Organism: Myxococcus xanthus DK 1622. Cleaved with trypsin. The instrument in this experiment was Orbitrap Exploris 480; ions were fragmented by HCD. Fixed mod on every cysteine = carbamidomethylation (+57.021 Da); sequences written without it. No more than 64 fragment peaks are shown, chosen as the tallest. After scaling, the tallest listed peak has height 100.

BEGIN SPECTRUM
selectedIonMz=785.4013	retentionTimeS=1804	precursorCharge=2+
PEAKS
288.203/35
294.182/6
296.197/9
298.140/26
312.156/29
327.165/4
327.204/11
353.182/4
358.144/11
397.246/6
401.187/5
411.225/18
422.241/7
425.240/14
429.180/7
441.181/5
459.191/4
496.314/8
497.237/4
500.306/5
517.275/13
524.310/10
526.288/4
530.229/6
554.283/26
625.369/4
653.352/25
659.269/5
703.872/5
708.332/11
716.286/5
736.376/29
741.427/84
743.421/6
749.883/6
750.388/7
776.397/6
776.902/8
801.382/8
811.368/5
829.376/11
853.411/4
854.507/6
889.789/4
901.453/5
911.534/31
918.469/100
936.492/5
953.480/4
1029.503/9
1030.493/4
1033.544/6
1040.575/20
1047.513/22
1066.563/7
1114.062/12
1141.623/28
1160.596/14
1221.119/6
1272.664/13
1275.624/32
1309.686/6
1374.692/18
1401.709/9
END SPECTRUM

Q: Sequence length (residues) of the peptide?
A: Its length is 15 residues.

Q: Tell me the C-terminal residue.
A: Arginine (R)

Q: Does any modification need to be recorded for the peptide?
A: No modifications to list.

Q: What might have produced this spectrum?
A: APEMTEGLPGALDLR (99%)

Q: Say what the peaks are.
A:
288.203  y2
741.427  y7
854.507  y8
911.534  y9
1040.575  y10
1141.623  y11
1272.664  y12
1401.709  y13
749.883  y14++
298.140  b3
429.180  b4
530.229  b5
659.269  b6
716.286  b7
829.376  b8
811.368  b8-H2O
401.187  a4
801.382  a8
776.397  precursor-H2O++
358.144  internal PEM
459.191  internal PEMT
750.388  y14++ 13C
776.902  precursor-H2O++ 13C

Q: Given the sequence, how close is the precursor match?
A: Calculated m/z: 785.4007; error: +0.8 ppm.

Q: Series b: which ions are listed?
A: b3, b4, b5, b6, b7 and b8.

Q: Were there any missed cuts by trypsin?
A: No missed cleavages.